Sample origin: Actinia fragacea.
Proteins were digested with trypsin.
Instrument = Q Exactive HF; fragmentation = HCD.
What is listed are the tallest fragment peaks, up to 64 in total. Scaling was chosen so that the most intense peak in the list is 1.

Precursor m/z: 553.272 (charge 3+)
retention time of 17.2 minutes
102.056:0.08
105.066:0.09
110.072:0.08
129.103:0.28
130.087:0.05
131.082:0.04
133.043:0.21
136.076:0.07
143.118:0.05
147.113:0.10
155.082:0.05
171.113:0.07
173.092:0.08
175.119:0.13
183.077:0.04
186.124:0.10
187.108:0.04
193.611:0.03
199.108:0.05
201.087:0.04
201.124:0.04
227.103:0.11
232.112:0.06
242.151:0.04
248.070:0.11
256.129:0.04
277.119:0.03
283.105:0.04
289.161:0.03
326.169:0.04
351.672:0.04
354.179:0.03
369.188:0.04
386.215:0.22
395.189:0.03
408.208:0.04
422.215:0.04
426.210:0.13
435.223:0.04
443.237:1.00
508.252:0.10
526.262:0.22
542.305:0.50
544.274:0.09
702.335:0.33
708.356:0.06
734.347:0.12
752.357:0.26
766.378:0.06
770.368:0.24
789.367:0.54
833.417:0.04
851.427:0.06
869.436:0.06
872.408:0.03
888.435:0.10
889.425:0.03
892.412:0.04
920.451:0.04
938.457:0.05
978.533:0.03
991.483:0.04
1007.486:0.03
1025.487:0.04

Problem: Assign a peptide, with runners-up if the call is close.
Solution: {"EAGKGTPEVSC(+57.02)VGPNR": "confident"}

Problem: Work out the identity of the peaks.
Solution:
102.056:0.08 a1
105.066:0.09 none
110.072:0.08 none
129.103:0.28 none
130.087:0.05 none
131.082:0.04 none
133.043:0.21 immonium C(cam)
136.076:0.07 none
143.118:0.05 none
147.113:0.10 none
155.082:0.05 internal GP
171.113:0.07 internal TP-CO
173.092:0.08 a2
175.119:0.13 y1
183.077:0.04 b2-H2O
186.124:0.10 internal GK
187.108:0.04 internal VS
193.611:0.03 y3++
199.108:0.05 internal TP
201.087:0.04 b2
201.124:0.04 none
227.103:0.11 internal PE
232.112:0.06 none
242.151:0.04 none
248.070:0.11 internal SC(+57.02)
256.129:0.04 internal GTP
277.119:0.03 none
283.105:0.04 none
289.161:0.03 y2
326.169:0.04 internal PEV
351.672:0.04 y6++
354.179:0.03 none
369.188:0.04 y3-NH3
386.215:0.22 y3
395.189:0.03 y7++
408.208:0.04 none
422.215:0.04 none
426.210:0.13 y4-NH3
435.223:0.04 b9++
443.237:1.00 y4
508.252:0.10 none
526.262:0.22 b6-H2O
542.305:0.50 y5
544.274:0.09 b6
702.335:0.33 y6
708.356:0.06 none
734.347:0.12 none
752.357:0.26 b8-H2O
766.378:0.06 none
770.368:0.24 b8
789.367:0.54 y7
833.417:0.04 none
851.427:0.06 b9-H2O
869.436:0.06 b9
872.408:0.03 none
888.435:0.10 y8
889.425:0.03 none
892.412:0.04 none
920.451:0.04 none
938.457:0.05 b10-H2O
978.533:0.03 none
991.483:0.04 none
1007.486:0.03 none
1025.487:0.04 none

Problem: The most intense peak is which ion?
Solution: m/z 443.237 represents y4, namely the last 4 residues (GPNR), charge 1+.

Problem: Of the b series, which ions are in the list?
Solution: b2, b6, b8 and b9.

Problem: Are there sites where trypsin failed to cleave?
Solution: No cut occurred after K4, so the count is 1.

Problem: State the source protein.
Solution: Filamin-A-like (LOC116305872, A0A6P8IWE9, Actinia tenebrosa), residues 1449 to 1464.